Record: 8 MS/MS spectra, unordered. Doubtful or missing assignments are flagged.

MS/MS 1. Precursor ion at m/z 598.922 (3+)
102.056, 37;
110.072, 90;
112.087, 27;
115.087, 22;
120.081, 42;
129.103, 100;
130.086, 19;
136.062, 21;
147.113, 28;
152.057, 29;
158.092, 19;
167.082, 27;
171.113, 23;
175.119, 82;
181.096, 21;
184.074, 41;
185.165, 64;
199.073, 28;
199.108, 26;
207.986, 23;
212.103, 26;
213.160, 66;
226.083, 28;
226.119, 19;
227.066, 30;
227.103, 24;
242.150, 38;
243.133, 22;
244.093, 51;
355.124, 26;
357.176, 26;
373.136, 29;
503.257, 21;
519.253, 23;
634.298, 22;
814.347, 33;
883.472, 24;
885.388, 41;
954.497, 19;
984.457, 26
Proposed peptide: RTSFGVT(ph)SEDMAQER as its M+1 isotope (long shot, 25%); else RTSFGVTS(ph)EDMAQER as its M+1 isotope (long shot, 15%); else RTS(ph)FGVTSEDMAQER as its M+1 isotope (long shot, 5%)
Peak labels for the first candidate: {"102.056": "immonium E", "112.087": "immonium R-NH3", "120.081": "immonium F", "158.092": "y1-NH3", "175.119": "y1", "503.257": "y4", "634.298": "y5"}

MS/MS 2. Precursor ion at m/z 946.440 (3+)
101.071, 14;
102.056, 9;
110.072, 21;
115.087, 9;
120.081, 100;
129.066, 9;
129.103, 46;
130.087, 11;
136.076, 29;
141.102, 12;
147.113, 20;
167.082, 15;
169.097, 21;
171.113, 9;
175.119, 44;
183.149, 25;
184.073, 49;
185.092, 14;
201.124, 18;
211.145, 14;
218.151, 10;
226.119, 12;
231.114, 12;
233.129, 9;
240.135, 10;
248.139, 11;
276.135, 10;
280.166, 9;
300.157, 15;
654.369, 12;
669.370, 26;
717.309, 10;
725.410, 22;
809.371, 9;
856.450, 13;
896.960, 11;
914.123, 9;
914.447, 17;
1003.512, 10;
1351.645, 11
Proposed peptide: QFSVS(ph)PSTFQSPISSSSFMASALAHR (toss-up, 50%); else QFSVSPSTFQS(ph)PISSSSFMASALAHR (long shot, 20%); else QFS(ph)VSPSTFQSPISSSSFMASALAHR (long shot, 10%)
Peak labels for the first candidate: {"101.071": "a1", "110.072": "immonium H", "120.081": "immonium F", "175.119": "y1", "248.139": "a2", "276.135": "b2", "654.369": "y6", "725.410": "y7", "856.450": "y8", "1003.512": "y9", "1351.645": "y13"}

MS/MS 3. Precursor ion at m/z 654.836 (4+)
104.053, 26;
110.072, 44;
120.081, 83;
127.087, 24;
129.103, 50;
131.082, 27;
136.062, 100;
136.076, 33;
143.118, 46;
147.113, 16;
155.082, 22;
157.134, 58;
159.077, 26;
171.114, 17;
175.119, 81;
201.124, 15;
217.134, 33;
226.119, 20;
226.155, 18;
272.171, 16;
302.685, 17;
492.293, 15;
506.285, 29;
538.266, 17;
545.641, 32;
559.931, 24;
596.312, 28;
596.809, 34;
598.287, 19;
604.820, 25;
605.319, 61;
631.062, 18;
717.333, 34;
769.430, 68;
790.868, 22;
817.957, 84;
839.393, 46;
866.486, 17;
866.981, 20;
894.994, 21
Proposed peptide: SAS(ph)TSSILGPPPTAPERFEKPPLR as its M+1 isotope (long shot, 25%); else SASTSS(ph)ILGPPPTAPERFEKPPLR as its M+1 isotope (long shot, 25%); else SASTS(ph)SILGPPPTAPERFEKPPLR as its M+1 isotope (long shot, 20%); else SAST(ph)SSILGPPPTAPERFEKPPLR as its M+1 isotope (long shot, 15%)
Peak labels for the first candidate: {"120.081": "immonium F", "131.082": "a2", "159.077": "b2", "175.119": "y1", "545.641": "y14(3+)", "769.430": "y13(2+)", "817.957": "y14(2+)", "866.486": "y15(2+)", "866.981": "y15(2+) isotope", "894.994": "y16(2+)"}

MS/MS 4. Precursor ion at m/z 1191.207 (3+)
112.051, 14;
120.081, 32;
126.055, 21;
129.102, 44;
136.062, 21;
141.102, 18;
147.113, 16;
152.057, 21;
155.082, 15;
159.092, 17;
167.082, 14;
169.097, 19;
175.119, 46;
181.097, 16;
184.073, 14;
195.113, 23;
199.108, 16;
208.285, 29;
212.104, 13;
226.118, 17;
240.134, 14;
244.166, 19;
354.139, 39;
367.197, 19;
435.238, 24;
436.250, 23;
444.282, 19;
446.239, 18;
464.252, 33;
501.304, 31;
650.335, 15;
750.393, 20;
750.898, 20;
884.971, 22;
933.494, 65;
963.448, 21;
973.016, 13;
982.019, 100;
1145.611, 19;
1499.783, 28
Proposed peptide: SGSGT(ph)PDTTSDAS(ph)VLAPPPTAPWAGTETQKGPSLK as its M+2 isotope (long shot, 10%); else SGSGT(ph)PDTTS(ph)DASVLAPPPTAPWAGTETQKGPSLK as its M+2 isotope (long shot, 5%); else S(ph)GSGT(ph)PDTTSDASVLAPPPTAPWAGTETQKGPSLK as its M+2 isotope (long shot, 5%); else SGS(ph)GT(ph)PDTTSDASVLAPPPTAPWAGTETQKGPSLK as its M+2 isotope (long shot, 5%)
Peak labels for the first candidate: {"129.102": "y1-H2O", "147.113": "y1", "159.092": "immonium W", "367.197": "int(PPTA)", "444.282": "y4", "464.252": "int(PPPTA)", "501.304": "y5", "650.335": "int(PPTAPW)", "750.393": "y14(2+)", "750.898": "y14(2+) isotope", "884.971": "y17(2+)", "933.494": "y18(2+)", "973.016": "y19-H2O(2+)", "982.019": "y19(2+)", "1145.611": "y11", "1499.783": "y14"}

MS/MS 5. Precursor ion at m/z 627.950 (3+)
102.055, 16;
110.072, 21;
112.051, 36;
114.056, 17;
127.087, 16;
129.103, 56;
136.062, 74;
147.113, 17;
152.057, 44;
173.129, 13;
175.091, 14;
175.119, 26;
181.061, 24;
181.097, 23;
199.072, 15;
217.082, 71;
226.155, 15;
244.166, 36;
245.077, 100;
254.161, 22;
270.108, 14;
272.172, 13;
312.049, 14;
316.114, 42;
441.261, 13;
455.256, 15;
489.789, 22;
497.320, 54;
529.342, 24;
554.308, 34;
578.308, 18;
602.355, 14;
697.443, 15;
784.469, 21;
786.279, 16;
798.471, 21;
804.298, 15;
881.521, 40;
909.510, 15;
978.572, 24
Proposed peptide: DEAMESAAPT(ph)PVTEKPK as its M+1 isotope (near certain, 99%)
Calculated monoisotopic mass: 1879.8275 Da | Bond coverage: 6 of 16 | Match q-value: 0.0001 | Residues whose order the peaks leave open: D1-E2, M4-T10, P11-V12, T13-K15
Peak labels: {"102.055": "immonium E", "129.103": "y1-H2O", "147.113": "y1", "217.082": "a2", "226.155": "y2-H2O", "244.166": "y2", "245.077": "b2", "316.114": "b3", "441.261": "y8-H3PO4(2+)", "489.789": "y9-H3PO4(2+)", "602.355": "y5", "798.471": "y7", "978.572": "y9-H3PO4"}

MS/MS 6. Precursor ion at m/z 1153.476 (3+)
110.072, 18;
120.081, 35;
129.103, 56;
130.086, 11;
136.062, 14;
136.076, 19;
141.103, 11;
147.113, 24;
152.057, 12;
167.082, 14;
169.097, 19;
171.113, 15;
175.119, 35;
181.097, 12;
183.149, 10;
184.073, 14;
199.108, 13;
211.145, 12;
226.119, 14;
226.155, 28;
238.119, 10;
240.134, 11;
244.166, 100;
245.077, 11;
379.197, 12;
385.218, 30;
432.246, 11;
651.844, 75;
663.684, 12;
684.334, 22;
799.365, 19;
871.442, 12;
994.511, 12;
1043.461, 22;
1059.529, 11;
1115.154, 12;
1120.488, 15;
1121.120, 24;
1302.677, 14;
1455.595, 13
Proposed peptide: RVEPSDDEDS(ph)EVDEDENDPFADRNAVSTPK as its M+1 isotope (likely, 80%); else RVEPSDDEDS(ph)EVDEDEN(deam)DPFADRNAVSTPK (long shot, 10%)
Peak labels for the first candidate: {"120.081": "b2-NH3(2+)", "129.103": "y1-H2O", "130.086": "y1-NH3", "147.113": "y1", "171.113": "int(AV)", "181.097": "int(TP-H2O)", "199.108": "int(TP)", "226.155": "y2-H2O", "244.166": "y2", "245.077": "int(DE)", "385.218": "b3", "432.246": "y4", "651.844": "y12(2+)", "684.334": "b6", "799.365": "b7", "1120.488": "p-H3PO4(3+)", "1302.677": "y12", "1455.595": "b13-H3PO4"}

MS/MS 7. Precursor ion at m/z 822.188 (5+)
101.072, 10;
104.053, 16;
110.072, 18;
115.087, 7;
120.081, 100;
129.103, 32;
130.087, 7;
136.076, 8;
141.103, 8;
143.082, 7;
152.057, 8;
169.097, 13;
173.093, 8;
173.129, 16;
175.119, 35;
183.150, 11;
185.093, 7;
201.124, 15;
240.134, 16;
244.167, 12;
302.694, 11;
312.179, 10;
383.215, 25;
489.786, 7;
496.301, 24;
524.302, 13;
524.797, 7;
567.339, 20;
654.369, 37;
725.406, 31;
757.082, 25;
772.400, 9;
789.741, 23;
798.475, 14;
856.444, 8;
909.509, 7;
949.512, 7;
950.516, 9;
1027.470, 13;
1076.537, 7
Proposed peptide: KGASMFGSGFGLSLSEPAAAETKDEAMESAAPT(ph)PVTEKPK as its M+2 isotope (toss-up, 55%)
Peak labels: {"104.053": "immonium M", "120.081": "b3-H2O(2+)", "129.103": "y1-H2O", "130.087": "y1-NH3", "169.097": "b2-NH3", "240.134": "b3-NH3", "244.167": "y2", "489.786": "y9-H3PO4(2+)", "798.475": "y7", "1027.470": "b11", "1076.537": "y9"}

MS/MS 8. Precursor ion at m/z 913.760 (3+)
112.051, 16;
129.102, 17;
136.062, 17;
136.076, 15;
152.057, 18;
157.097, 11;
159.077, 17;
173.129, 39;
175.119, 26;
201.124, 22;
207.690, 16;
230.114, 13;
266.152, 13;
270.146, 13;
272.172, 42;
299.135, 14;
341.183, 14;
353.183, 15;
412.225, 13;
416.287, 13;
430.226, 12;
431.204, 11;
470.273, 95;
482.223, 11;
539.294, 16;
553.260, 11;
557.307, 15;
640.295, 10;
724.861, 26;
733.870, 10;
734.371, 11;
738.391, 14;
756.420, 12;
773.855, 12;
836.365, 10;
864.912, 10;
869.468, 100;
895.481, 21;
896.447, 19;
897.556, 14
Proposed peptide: SISAASAESSTISPPASEASAAQS(ph)PPTR as its M+1 isotope (very likely, 85%)
Calculated monoisotopic mass: 2737.2444 Da | Bond coverage: 6 of 27 | Residues whose order the peaks leave open: S1-I2, S3-A5, S6-S13, P14-A21, A22-S24, P25-T27
Peak labels: {"159.077": "int(SA)", "173.129": "a2", "175.119": "y1", "201.124": "b2", "230.114": "int(SAA)", "266.152": "int(PPA)", "270.146": "b3-H2O", "341.183": "b4-H2O", "353.183": "int(SPPA)", "412.225": "b5-H2O", "430.226": "b5", "470.273": "y4", "482.223": "int(PPASE)", "539.294": "y5-H3PO4", "553.260": "int(PPASEA)", "724.861": "y15-H3PO4(2+)", "738.391": "y7-H3PO4", "773.855": "y15(2+)", "836.365": "y7", "864.912": "y17-H2O(2+)", "896.447": "y9-H3PO4"}

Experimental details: The material is from Neurospora crassa. Digestion of the proteins employed trypsin. Instrument | Q Exactive.